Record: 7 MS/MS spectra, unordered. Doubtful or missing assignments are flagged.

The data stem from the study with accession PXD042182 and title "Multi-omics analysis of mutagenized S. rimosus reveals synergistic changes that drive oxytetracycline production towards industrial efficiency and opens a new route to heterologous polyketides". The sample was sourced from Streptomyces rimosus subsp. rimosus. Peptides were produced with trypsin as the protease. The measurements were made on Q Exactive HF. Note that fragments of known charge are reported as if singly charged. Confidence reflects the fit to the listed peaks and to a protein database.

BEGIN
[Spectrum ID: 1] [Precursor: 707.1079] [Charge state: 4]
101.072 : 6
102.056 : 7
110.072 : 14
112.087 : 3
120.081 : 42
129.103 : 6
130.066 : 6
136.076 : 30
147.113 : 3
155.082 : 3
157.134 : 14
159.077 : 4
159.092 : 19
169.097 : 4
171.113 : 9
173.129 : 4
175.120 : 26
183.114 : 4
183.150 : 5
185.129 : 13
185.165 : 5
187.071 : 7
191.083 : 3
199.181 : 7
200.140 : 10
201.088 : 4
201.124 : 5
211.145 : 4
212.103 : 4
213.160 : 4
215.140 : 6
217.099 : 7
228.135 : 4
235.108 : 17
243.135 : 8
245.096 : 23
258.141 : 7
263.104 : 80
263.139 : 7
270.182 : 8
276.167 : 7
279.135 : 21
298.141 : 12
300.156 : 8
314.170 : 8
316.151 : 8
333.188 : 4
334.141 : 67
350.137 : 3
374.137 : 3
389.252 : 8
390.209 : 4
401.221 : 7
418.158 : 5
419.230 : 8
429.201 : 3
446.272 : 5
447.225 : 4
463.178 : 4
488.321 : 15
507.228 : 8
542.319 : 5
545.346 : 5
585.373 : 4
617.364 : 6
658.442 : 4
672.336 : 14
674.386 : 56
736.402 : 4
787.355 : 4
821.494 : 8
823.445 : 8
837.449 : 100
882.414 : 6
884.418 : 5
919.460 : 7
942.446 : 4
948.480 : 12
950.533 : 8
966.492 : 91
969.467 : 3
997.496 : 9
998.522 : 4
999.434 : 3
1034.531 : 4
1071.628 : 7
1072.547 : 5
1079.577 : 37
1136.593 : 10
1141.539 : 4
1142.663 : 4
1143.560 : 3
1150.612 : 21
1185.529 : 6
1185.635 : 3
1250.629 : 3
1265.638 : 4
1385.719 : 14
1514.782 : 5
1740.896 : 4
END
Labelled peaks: {"y1+": 175.120, "y4+": 542.319, "y10+": 1072.547, "y11+": 1185.635, "y13+": 1385.719, "b8+": 882.414, "b22++": 1141.539, "y9-NH3+": 942.446, "b2-H2O+": 155.082, "imm Q": 101.072, "imm E": 102.056, "imm H": 110.072, "imm R-NH3": 112.087, "imm W": 159.092}
Best candidate: ATVHSWAESLN(deam)LQAEIISGTGDNRPR selected as M+2 35%; alternatively ATVHSWAESLNLQ(deam)AEIISGTGDNRPR selected as M+2 5%
Observed mass: 2824.402 Da (M+2 peak)

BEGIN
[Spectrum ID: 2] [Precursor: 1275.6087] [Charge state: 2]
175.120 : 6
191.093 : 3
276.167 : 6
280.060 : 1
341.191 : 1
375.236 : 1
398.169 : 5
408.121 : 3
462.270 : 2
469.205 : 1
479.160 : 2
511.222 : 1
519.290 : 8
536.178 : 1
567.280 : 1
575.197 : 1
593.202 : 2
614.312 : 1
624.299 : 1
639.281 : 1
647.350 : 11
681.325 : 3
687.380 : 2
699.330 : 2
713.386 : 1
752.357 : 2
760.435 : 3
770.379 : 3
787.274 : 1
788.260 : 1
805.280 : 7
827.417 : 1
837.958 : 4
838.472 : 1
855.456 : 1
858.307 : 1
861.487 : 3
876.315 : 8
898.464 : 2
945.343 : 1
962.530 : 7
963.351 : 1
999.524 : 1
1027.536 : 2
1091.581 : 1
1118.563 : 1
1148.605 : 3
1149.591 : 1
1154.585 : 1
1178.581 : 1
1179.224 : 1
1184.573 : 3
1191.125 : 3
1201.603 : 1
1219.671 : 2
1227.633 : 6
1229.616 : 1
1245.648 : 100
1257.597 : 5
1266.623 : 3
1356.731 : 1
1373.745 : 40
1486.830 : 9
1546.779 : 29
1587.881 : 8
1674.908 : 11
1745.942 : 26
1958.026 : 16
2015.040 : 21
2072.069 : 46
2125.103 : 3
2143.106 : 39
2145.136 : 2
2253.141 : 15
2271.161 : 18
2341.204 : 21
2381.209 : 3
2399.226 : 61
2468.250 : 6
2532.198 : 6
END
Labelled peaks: {"y1+": 175.120, "y2+": 276.167, "y3+": 375.236, "y4+": 462.270, "y5+": 519.290, "y6+": 647.350, "y7+": 760.435, "y8+": 861.487, "y9+": 962.530, "y10+": 1091.581, "y11+": 1148.605, "y12+": 1245.648, "y13+": 1373.745, "y13++": 687.380, "y14+": 1486.830, "y15+": 1587.881, "y16+": 1674.908, "y16++": 837.958, "y17+": 1745.942, "y19+": 1958.026, "y20+": 2015.040, "y21+": 2072.069, "y22+": 2143.106, "y23+": 2271.161, "y25+": 2399.226, "b3+": 280.060, "b4+": 408.121, "b5+": 479.160, "b6+": 536.178, "b7+": 593.202, "b9+": 805.280, "b10+": 876.315, "b11+": 963.351, "y12-H2O+": 1227.633, "y13-NH3+": 1356.731, "y20-NH3++": 999.524, "y21-H2O++": 1027.536, "y22-H2O+": 2125.103, "y23-H2O+": 2253.141, "y25-H2O+": 2381.209, "b7-H2O+": 575.197, "b9-H2O+": 787.274, "b9-NH3+": 788.260, "b10-H2O+": 858.307, "b11-H2O+": 945.343}
Best candidate: C(triox)GAQAGGPDASTIKPGETTIQGSVTR 90%
Share of listed intensity explained: 81%
Bonds covered: 23 of 25
Taxon: Streptomyces rimosus
Observed mass: 2549.203 Da
Order not fixed by the main ion series: G2-A3, P8-D9

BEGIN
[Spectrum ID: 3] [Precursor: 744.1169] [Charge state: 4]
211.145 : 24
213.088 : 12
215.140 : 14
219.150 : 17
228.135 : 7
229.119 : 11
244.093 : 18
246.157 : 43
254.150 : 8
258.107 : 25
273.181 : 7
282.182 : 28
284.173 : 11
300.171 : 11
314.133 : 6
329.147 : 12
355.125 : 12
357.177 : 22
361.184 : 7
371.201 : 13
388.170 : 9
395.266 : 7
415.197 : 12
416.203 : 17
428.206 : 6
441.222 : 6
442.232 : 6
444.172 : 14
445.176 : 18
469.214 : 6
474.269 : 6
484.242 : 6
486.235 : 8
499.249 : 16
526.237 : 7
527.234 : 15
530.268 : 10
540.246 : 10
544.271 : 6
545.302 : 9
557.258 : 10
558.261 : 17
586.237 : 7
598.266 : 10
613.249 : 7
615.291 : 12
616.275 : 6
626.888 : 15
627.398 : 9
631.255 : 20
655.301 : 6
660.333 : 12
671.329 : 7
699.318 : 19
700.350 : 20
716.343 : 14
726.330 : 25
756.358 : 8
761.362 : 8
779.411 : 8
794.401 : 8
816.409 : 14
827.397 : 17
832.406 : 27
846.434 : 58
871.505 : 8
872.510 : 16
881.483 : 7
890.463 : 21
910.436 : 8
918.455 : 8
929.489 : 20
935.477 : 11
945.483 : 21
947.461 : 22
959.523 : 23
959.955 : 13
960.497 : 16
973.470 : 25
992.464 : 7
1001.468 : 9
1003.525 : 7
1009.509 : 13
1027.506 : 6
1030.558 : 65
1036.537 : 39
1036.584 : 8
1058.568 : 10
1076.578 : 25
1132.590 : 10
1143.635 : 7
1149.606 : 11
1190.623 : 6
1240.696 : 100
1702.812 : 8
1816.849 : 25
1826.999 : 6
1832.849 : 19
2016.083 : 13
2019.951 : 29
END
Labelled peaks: {"y2+": 284.173, "y6+": 761.362, "y7+": 832.406, "y8+": 945.483, "y9+": 1058.568, "y17+": 1832.849, "y18++": 973.470, "b3+": 258.107, "b4+": 371.201, "b5+": 442.232, "b8+": 756.358, "b9+": 827.397, "b11+": 1027.506, "y12-H2O++": 700.350, "b11-H2O+": 1009.509}
Best candidate: AGELAQGEAVTIGADDGTEEILATM(ox)TQHK selected as M+1 90%
Share of listed intensity explained: 15%
Bonds covered: 12 of 28
Taxon: Streptomyces rimosus
Observed mass: 2972.438 Da (M+1 peak)
Order not fixed by the main ion series: A1-E3, Q6-E8, V10-T11, G13-E20, T24-Q27, H28-K29

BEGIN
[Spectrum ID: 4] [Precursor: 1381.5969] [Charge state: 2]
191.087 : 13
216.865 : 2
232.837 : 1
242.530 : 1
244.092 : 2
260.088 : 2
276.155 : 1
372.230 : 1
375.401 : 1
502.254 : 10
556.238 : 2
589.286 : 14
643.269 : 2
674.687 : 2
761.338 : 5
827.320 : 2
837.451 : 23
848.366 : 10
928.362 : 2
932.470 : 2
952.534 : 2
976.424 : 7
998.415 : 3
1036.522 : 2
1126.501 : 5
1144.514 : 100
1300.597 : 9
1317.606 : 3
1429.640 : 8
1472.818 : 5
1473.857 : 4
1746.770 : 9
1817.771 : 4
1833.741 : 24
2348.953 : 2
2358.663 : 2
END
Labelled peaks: {"y2+": 276.155, "y4+": 502.254, "y5+": 589.286, "y7+": 761.338, "y8+": 848.366, "y10+": 976.424, "y12+": 1144.514, "y14+": 1300.597, "y15+": 1429.640, "y18+": 1746.770, "b3+": 260.088, "y12-H2O+": 1126.501, "b8-NH3+": 827.320, "b9-NH3+": 928.362, "b10-H2O+": 998.415, "int(NE)": 244.092}
Best candidate: SGDLNENNTASTEEGVPAGASGDSPEEK 90%
Share of listed intensity explained: 66%
Bonds covered: 11 of 27
Taxon: Streptomyces rimosus
Observed mass: 2761.179 Da
Order not fixed by the main ion series: S1-D3, L4-A10, S11-E13, G15-V16, P17-A18, G19-A20, G22-D23, P25-E26, E27-K28

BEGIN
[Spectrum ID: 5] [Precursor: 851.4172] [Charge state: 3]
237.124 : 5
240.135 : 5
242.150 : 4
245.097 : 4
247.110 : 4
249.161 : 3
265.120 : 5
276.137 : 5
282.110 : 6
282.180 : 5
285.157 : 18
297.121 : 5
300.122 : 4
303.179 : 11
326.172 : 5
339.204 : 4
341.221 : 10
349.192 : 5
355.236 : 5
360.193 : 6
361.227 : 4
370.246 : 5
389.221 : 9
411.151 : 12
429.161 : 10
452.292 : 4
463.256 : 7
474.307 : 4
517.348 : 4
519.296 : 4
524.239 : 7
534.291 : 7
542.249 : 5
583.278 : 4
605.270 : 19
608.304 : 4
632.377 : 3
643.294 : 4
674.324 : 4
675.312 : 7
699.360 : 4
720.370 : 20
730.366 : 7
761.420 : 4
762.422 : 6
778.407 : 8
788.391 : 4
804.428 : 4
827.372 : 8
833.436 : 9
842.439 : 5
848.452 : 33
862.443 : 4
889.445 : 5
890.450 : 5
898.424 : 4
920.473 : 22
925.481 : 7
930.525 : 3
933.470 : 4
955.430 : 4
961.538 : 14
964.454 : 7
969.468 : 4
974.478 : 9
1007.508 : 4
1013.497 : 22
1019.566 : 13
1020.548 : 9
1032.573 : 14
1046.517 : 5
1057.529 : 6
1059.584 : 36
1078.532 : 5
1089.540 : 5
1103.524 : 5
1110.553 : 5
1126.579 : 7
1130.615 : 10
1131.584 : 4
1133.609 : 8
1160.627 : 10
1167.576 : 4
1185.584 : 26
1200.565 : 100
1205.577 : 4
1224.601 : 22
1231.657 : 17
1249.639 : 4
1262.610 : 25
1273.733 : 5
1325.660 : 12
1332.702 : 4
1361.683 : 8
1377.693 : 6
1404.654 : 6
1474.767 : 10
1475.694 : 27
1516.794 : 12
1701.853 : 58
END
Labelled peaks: {"y5+": 463.256, "y6+": 534.291, "y7+": 720.370, "y8+": 833.436, "y9+": 920.473, "y10+": 1019.566, "b5+": 605.270, "y16-NH3++": 842.439, "b3-NH3+": 297.121}
Best candidate: QGQYQPM(ox)PVEEQVVSIWAGTTGK selected as M+3 70%; alternatively QGQYQPM(ox)PVEEQ(deam)VVSIWAGTTGK selected as M+2 5%
Deamidation and a 13C precursor both add about 1 Da.
Observed mass: 2551.230 Da (M+3 peak)

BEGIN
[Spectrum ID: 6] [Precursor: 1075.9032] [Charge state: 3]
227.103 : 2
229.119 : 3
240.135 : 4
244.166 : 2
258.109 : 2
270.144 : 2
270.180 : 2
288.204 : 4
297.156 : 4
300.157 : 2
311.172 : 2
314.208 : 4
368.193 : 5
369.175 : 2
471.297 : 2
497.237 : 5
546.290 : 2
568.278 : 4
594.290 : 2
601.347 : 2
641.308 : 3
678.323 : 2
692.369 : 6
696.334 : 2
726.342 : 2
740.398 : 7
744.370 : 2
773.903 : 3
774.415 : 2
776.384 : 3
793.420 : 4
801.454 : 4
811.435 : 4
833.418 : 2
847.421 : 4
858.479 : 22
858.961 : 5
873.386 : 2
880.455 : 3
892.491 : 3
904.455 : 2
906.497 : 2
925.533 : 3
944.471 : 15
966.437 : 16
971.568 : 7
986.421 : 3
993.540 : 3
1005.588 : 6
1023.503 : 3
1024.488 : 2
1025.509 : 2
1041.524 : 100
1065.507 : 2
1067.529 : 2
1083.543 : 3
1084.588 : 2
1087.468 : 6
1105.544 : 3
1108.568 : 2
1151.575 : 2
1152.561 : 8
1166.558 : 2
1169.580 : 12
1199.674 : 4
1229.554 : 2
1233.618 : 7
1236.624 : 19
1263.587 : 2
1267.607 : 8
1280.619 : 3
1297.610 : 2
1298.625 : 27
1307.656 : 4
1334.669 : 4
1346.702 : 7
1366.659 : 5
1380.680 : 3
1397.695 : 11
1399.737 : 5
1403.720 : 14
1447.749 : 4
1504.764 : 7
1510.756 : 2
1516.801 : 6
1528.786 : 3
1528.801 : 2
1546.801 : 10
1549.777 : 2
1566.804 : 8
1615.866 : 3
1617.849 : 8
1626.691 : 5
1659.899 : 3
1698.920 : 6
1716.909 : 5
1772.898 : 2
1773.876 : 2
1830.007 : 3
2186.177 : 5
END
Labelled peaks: {"b7+": 811.435, "b19+": 2186.177, "y9-NH3+": 1023.503, "y14-H2O+": 1617.849, "y24-NH3++": 1399.737, "b7-H2O+": 793.420, "b19-H2O++": 1084.588}
Best candidate: TPLVVDWRAEVARPFYLATGHTPM(ox)GLRR 30%
Observed mass: 3224.688 Da

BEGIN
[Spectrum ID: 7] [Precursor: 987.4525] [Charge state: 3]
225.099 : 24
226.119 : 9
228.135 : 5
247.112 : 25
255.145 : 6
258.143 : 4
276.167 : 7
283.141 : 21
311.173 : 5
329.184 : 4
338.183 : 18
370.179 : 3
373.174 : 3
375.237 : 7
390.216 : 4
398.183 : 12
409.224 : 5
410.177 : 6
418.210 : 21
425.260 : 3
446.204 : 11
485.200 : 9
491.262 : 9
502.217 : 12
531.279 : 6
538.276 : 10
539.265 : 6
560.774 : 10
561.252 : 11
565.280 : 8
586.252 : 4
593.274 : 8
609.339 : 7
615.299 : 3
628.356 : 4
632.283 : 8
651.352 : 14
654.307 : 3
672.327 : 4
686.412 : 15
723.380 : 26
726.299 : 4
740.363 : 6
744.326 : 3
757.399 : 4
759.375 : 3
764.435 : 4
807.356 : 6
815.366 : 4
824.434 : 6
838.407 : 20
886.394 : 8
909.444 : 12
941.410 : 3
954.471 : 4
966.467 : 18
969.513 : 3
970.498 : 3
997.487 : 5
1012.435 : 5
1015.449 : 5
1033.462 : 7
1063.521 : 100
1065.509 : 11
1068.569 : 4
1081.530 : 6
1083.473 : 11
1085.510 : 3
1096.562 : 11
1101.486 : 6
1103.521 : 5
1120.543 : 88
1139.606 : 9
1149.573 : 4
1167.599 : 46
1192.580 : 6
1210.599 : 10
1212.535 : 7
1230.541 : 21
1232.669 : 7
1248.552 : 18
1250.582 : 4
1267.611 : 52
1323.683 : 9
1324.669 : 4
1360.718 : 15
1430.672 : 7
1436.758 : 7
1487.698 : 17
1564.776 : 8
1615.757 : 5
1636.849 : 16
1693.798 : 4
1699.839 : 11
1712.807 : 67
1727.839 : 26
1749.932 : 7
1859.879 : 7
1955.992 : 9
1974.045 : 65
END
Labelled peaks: {"y2+": 276.167, "y3+": 375.237, "y5+": 609.339, "y6+": 723.380, "y7+": 838.407, "y8+": 909.444, "y9+": 966.467, "y10+": 1063.521, "y11+": 1120.543, "y11++": 560.774, "y12+": 1267.611, "y13+": 1430.672, "y14+": 1487.698, "y16+": 1615.757, "y17+": 1712.807, "y18+": 1859.879, "b14+": 1101.486, "b15+": 1248.552, "y11-NH3+": 1103.521, "y12-NH3+": 1250.582, "b13-H2O+": 1012.435, "b14-H2O+": 1083.473, "b15-H2O+": 1230.541, "int(PGA)": 226.119, "int(PGAG)": 283.141, "int(PGAGY)": 446.204, "int(PGGGTD)": 485.200, "int(PGAGYF)": 593.274}
Best candidate: GGTPGGGTDTGTAAFPGAGYFGPGADNAYVTR 99%
Share of listed intensity explained: 47%
Bonds covered: 15 of 31
Taxon: Streptomyces rimosus
Observed mass: 2959.336 Da
Order not fixed by the main ion series: G1-A14, G17-A18, A28-Y29, T31-R32